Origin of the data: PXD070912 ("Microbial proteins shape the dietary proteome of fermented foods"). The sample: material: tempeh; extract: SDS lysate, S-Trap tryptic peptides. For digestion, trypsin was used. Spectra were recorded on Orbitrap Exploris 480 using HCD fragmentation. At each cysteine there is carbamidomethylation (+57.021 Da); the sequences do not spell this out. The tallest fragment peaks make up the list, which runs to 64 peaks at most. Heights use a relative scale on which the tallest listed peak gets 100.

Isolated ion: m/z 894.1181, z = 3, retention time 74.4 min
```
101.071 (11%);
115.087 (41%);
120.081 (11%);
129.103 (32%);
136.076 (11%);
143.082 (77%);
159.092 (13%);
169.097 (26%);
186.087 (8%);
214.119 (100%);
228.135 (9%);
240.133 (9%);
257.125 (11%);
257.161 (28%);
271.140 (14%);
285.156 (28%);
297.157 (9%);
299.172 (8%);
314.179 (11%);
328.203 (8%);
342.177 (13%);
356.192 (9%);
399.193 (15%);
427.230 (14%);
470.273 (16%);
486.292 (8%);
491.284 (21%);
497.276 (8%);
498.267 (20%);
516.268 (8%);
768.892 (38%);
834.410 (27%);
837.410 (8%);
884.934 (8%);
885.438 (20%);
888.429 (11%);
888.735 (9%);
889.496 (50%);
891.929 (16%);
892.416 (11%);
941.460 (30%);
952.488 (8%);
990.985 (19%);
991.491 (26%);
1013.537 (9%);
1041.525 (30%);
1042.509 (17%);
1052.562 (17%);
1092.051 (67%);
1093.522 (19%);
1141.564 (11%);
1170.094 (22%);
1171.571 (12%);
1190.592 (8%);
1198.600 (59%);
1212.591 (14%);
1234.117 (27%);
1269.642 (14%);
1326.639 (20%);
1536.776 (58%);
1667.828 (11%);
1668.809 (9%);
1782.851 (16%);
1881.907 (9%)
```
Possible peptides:
1) AAAAGGVTTVVDMPLNCYPTTVSKEK (prob. 0.99)
Modified residues: only the fixed ones; Formula: C115H190N30O39S2; Monoisotopic mass: 2679.3248 Da; Mass error: +2.9 ppm; Explained intensity: 79%; Cleavages seen: 17 of 25; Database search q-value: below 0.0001; Precursor neutral mass: 2679.332 Da; Order not shown by the fragments: P14-L15, P19-V22, S23-K26
Fragment assignments:
115.087 a2+
129.103 y1-H2O+
136.076 immonium Y
143.082 b2+
186.087 AGG internal
214.119 b3+
228.135 LN internal
257.125 AAGG internal
257.161 a4+
271.140 AAAG internal
285.156 b4+
342.177 b5+
399.193 b6+
470.273 a7+
491.284 y4+
498.267 b7+
768.892 y13++
834.410 y14++
888.429 precursor-NH3+++
889.496 y8+
891.929 y15++
941.460 y16++
990.985 y17++
991.491 y17++ M+1
1013.537 b12+
1041.525 y18++
1052.562 y9+
1092.051 y19++
1141.564 y20++
1170.094 y21++
1198.600 y22++
1212.591 y10+
1234.117 y23++
1269.642 y24++
1326.639 y11+
1536.776 y13+
1667.828 y14+
1782.851 y15+
1881.907 y16+